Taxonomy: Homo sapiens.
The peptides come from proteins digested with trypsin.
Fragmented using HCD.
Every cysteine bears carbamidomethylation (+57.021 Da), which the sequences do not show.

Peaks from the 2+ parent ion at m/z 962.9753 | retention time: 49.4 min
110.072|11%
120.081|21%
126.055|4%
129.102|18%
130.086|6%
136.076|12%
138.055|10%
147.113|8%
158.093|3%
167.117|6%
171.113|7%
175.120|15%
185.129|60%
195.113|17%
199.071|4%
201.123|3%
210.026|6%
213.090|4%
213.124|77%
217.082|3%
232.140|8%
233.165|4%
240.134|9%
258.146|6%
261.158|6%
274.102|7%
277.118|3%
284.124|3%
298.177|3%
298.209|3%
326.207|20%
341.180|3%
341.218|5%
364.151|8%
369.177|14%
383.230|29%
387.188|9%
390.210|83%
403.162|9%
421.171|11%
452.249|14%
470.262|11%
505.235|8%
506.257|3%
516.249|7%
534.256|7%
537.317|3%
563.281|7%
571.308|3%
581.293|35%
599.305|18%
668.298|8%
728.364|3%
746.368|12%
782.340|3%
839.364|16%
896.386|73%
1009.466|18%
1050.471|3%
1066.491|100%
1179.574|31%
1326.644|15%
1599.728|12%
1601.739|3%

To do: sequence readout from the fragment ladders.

The precursor appears at m/z 962.9753 with charge 2+; its neutral mass is 1923.936 Da.

y series, C-terminal end first, starting from the mass of water plus a proton (19.018):
y1 175.120: +156.102 = R
y2 232.140: +57.020 = G
y4 390.210: +158.070 = perhaps A + S, or G + T (order unknown)
y5 505.235: +115.025 = D
y6 668.298: +163.063 = Y
y7 782.340: +114.042 = N
y8 839.364: +57.024 = G
y9 896.386: +57.022 = G
y10 1009.466: +113.080 = L/I
y11 1066.491: +57.025 = G
y12 1179.574: +113.083 = L/I
y13 1326.644: +147.070 = F
y? 1599.728: +273.084 = a gap, not read here
From the last y ion up to MH+: 325.22 = a gap, not read here

b ladder (N-terminus first), start = proton (1.007):
b? 213.124: +212.117 = a gap, not read here
b? 326.207: +113.083 = L/I
b? 383.230: +57.023 = G
b? 470.262: +87.032 = S
b? 599.305: +129.043 = E
b? 746.368: +147.063 = F

Result: <212.117>LGSEFLGLGGNYD<158.070>GR, incomplete where a mass is shown. Mass does not tell L from I, so L stands for either.

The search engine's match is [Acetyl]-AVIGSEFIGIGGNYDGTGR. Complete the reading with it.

[Acetyl]-AV accounts for the 212.117 gap (calc. 212.116).
GT accounts for the 158.070 gap (calc. 158.069).
Calculated mass 1923.933 Da; observed 1923.936 Da.

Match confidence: 0.99
Annotation:
120.081	imm F
136.076	imm Y
158.093	y(1)-NH3
171.113	int(IG)
175.120	y(1)
185.129	a(2)
195.113	b(2)-H2O
199.071	int(SE-H2O)
213.124	b(2)
217.082	int(SE)
232.140	y(2)
233.165	int(FI-CO)
240.134	int(IGS-H2O)
258.146	int(IGS)
261.158	int(FI)
274.102	int(GSE)
277.118	int(EF)
298.209	a(3)
326.207	b(3)
341.218	int(IGIG)
364.151	int(SEF)
383.230	b(4)
387.188	int(IGSE)
390.210	y(4)
421.171	int(GSEF)
452.249	b(5)-H2O
470.262	b(5)
505.235	y(5)
571.308	a(6)
581.293	b(6)-H2O
599.305	b(6)
668.298	y(6)
728.364	b(7)-H2O
746.368	b(7)
782.340	y(7)
839.364	y(8)
896.386	y(9)
1009.466	y(10)
1066.491	y(11)
1179.574	y(12)
1326.644	y(13)
1599.728	y(16)